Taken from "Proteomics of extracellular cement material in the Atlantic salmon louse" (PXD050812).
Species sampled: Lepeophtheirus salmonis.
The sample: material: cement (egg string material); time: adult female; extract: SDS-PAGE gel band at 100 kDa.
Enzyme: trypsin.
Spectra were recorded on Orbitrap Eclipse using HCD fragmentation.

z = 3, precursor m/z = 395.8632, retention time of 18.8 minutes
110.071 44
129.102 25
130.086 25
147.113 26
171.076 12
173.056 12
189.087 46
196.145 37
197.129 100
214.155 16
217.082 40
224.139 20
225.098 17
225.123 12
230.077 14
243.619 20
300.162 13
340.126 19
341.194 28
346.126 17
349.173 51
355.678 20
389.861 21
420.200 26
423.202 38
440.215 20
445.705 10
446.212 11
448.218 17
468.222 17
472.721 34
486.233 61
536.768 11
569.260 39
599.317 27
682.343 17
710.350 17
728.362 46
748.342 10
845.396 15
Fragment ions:
- y1+, 147.113
- y3+, 349.173
- y4+, 486.233
- y4++, 243.619
- y5+, 599.317
- y5++, 300.162
- y6+, 728.362
- y8++, 472.721
- y1-H2O+, 129.102
- y1-NH3+, 130.086
- y4-H2O+, 468.222
- y6-H2O+, 710.350
- y6-H2O++, 355.678
- y7-H2O++, 420.200
- b2-H2O+, 224.139
- b2-NH3+, 225.123
- b4-H2O+, 440.215
- b5-H2O+, 569.260
- b6-H2O+, 682.343
- a2+, 214.155
- prec-H2O+++, 389.861
- internal SE-CO, 189.087
- internal SE, 217.082
- internal HS, 225.098
- internal HSD, 340.126
- internal SEE, 346.126
- imm H, 110.071
Call: QLSEELHSDK [99%]
Modified residues: none
Formula: C49H80N14O20
Mass error: +0.4 ppm
Matched intensity: 70%
Bond coverage: 6 of 9
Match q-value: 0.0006
Residues whose order the peaks leave open: Q1-L2, S3-E4, S8-D9